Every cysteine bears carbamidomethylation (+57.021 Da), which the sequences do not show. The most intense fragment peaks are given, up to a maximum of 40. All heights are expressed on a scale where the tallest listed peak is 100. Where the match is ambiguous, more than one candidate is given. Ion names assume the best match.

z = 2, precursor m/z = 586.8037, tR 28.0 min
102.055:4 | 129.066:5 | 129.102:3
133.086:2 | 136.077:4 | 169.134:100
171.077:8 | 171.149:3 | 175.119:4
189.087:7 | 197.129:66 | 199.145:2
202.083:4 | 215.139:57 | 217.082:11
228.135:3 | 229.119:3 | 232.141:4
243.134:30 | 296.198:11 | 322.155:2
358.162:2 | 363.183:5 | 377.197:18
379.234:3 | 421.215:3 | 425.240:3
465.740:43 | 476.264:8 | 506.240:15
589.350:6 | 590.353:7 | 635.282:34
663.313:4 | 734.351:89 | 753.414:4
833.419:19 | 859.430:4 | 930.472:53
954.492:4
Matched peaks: y3 +MRA at 377.197 | y4 +E at 506.240 | y5 +E at 635.282 | y6 +V at 734.351 | y7 +V at 833.419 | y8 +P at 930.472 | y8(2+) at 465.740 | b2 +IE at 243.134 | a2 at 215.139 | internal-PV-CO at 169.134 | internal-VV-CO at 171.149 | internal-PV at 197.129 | internal-VV at 199.145 | internal-VE at 229.119 | internal-PVV at 296.198 | internal-VEE at 358.162 | internal-EPVV at 425.240 | imm. E at 102.055
Candidates:
1) IEPVVEEMRA, probability 0.99
Monoisotopic mass: 1171.5907 Da
Precursor mass error: +1.8 ppm
Share of listed intensity explained: 84%
Backbone bonds with an ion: 6 of 9
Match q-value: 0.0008
Peptide ends: one end was not made by the enzyme
Order not fixed by the main ion series: I1-E2, M8-A10

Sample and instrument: Sample source (organism): Salmo salar. Conditions of this sample: material: blood serum. Digestion enzyme: trypsin. Note that the data were acquired on Q Exactive with HCD fragmentation.